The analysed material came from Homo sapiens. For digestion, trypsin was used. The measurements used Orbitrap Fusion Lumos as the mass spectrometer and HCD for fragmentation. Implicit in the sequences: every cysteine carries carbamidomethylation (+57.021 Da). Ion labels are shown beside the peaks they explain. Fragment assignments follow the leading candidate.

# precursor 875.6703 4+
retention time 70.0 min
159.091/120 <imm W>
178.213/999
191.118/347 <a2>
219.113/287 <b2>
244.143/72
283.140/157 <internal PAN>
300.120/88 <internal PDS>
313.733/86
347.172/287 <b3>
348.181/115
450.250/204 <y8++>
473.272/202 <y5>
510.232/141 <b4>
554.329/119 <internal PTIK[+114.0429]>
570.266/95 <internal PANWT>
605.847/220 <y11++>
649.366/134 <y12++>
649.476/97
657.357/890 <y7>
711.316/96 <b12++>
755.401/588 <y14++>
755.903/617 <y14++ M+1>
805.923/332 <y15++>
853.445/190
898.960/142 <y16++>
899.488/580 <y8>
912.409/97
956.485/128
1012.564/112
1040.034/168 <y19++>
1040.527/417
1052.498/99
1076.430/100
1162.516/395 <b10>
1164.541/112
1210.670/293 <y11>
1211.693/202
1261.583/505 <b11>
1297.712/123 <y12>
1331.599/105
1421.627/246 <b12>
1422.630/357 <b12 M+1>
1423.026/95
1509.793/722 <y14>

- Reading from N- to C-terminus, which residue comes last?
  Lysine (K).

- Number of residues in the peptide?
  The peptide has 31 residues.

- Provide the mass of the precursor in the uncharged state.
  Evaluating 4 × (m/z − 1.00728) gives 3498.652 Da.

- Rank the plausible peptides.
  AFQYVETHGEVCPANWTPDSPTIK[+114.0429]PSPAASK
Match confidence: 0.99
Not ruled out: none

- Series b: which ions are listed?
  b2, b3, b4, b10, b11 and b12.

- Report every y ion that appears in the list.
  y5, y7, y8, y11, y12, y14, y15, y16 and y19.

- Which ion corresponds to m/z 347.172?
  The ion at m/z 347.172 is b3, corresponding to the first 3 residues (AFQ), charge 1+.